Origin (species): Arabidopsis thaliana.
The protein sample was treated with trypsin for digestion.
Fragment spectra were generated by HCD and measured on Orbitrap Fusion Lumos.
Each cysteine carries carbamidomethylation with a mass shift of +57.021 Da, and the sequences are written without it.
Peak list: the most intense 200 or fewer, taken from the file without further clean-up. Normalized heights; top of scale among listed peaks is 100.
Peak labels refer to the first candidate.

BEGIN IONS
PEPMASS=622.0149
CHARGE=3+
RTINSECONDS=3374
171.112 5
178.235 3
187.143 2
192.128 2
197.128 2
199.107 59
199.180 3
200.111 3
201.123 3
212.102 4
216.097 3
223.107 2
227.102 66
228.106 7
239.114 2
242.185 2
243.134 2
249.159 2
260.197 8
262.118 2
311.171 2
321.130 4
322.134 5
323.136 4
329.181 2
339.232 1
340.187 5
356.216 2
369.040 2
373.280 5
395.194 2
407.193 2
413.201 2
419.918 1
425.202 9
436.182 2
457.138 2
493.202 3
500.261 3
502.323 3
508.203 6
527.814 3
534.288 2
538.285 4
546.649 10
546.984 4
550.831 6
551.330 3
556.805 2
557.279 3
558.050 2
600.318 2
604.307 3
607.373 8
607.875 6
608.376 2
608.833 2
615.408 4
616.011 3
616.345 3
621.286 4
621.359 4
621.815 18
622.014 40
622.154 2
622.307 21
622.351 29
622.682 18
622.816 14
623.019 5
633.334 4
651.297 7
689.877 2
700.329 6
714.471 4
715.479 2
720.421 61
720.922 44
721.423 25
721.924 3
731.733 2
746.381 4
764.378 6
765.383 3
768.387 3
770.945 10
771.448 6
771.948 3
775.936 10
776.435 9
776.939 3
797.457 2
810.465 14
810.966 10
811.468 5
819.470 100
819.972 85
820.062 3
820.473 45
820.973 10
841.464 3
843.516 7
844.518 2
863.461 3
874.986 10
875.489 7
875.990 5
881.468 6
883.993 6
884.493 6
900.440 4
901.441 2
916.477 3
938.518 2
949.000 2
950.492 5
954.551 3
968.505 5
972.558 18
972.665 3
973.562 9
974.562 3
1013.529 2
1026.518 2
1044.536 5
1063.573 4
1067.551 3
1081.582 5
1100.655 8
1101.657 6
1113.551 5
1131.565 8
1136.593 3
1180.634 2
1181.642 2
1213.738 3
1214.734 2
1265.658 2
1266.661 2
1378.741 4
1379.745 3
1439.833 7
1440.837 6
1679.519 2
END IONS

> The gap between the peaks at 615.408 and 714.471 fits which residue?
The distance between the peaks is 99.063, which fits the residue mass of valine (V), 99.068.

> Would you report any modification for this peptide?
No, there is none to report.

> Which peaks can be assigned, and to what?
260.197,y2 +LK
373.280,y3 +I
187.143,y3++
502.323,y4 +E
615.408,y5 +L
714.471,y6 +V
843.516,y7 +E
972.558,y8 +E
1100.655,y9 +K
550.831,y9++
1213.738,y10 +I
607.373,y10++
1439.833,y12 +PE
720.421,y12++
770.945,y13++ +T
819.470,y14++ +P
546.649,y14+++
883.993,y15++ +E
227.102,b2 +PE
425.202,b4 +PT
651.297,b6 +PE
764.378,b7 +I
746.381,b13++
242.185,y2-H2O
954.551,y8-H2O
810.465,y14-H2O++
874.986,y15-H2O++
407.193,b4-H2O
199.107,a2
616.011,precursor-H2O+++
622.014,precursor+++
243.134,int(EI)
340.187,int(PEI)
356.216,int(LEI)
538.285,int(PTPEI)
200.111,a2 isotope
228.106,b2 isotope
546.984,y14+++ isotope
551.330,y9++ isotope
607.875,y10++ isotope
608.376,y10++ 2nd isotope
616.345,precursor-H2O+++ isotope
622.351,precursor+++ isotope
622.682,precursor+++ 2nd isotope
623.019,precursor+++ 3rd isotope
715.479,y6 isotope
720.922,y12++ isotope
721.423,y12++ 2nd isotope
721.924,y12++ 3rd isotope
765.383,b7 isotope
771.448,y13++ isotope
771.948,y13++ 2nd isotope
810.966,y14-H2O++ isotope
811.468,y14-H2O++ 2nd isotope
819.972,y14++ isotope
820.473,y14++ 2nd isotope
820.973,y14++ 3rd isotope
844.518,y7 isotope
875.489,y15-H2O++ isotope
875.990,y15-H2O++ 2nd isotope
884.493,y15++ isotope
973.562,y8 isotope
974.562,y8 2nd isotope
1101.657,y9 isotope
1214.734,y10 isotope
1440.837,y12 isotope

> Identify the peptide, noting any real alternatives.
PEPTPEIKEEVLEILK 99%